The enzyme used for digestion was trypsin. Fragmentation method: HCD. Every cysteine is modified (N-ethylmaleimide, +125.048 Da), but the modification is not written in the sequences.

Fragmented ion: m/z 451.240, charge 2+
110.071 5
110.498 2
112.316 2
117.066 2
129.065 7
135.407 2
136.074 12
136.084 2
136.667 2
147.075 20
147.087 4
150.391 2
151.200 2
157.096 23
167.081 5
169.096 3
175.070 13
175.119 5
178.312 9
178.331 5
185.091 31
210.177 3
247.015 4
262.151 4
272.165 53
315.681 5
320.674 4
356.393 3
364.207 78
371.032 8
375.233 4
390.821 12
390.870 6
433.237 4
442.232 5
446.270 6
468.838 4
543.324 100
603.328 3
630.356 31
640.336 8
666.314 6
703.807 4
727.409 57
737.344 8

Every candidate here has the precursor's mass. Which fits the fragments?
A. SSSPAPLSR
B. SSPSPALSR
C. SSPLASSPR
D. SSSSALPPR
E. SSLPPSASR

The answer is B, SSPSPALSR. The matched b and y ions number 9 for A, 12 for B, 6 for C, 4 for D and 6 for E.

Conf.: confident, 99%
Fragment assignments: 147.075 a(2), 157.096 internal-SP-CO, 167.081 internal-SP-H2O, 169.096 internal-PA, 175.070 b(2), 175.119 y(1), 185.091 internal-SP, 262.151 y(2), 272.165 y(5)++, 315.681 y(6)++, 364.207 y(7)++, 375.233 y(3), 442.232 precursor-H2O++, 446.270 y(4), 543.324 y(5), 630.356 y(6), 640.336 b(7), 727.409 y(7)